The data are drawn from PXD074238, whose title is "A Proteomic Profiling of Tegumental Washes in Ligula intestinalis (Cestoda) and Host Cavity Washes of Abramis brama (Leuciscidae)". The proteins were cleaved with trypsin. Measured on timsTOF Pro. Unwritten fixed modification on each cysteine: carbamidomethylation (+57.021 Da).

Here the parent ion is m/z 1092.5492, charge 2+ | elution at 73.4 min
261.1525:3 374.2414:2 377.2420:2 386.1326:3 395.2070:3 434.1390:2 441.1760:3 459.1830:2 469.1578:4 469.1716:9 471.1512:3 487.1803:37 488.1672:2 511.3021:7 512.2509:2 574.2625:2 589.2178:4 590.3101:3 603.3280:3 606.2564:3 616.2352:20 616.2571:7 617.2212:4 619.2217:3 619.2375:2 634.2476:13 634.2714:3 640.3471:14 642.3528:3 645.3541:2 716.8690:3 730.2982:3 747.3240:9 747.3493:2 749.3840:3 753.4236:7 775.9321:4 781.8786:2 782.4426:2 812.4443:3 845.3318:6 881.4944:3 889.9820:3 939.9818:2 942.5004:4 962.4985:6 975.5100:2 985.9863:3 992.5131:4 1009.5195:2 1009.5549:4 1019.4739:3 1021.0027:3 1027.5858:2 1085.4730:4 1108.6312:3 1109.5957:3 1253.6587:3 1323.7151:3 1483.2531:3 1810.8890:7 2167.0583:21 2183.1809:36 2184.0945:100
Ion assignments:
* 261.1525 = y2 +NK
* 374.2414 = y3 +L
* 511.3021 = y4 +H
* 640.3471 = y5 +E
* 753.4236 = y6 +I
* 881.4944 = y7 +Q
* 1009.5549 = y8 +Q
* 1108.6312 = y9 +V
* 775.9321 = y13²⁺
* 386.1326 = b3 +(fo)-NEN
* 487.1803 = b4 +T
* 634.2476 = b5 +F
* 747.3240 = b6 +L
* 1810.8890 = b15
* 992.5131 = y8-NH3
* 469.1716 = b4-H2O
* 616.2352 = b5-H2O
* 617.2212 = b5-NH3
* 730.2982 = b6-NH3
* 845.3318 = b7-NH3
* 459.1830 = a4
* 606.2564 = a5
* 2184.0945 = prec
Best hit: (fo)-NENTFLDLTVQQIEHLNK
Chance of being right: 0.90
Chemical formula: C95H150N26O33
Intensity explained: 60%
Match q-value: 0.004
Stretches of unproven order: N1-N3, D7-T9, N17-K18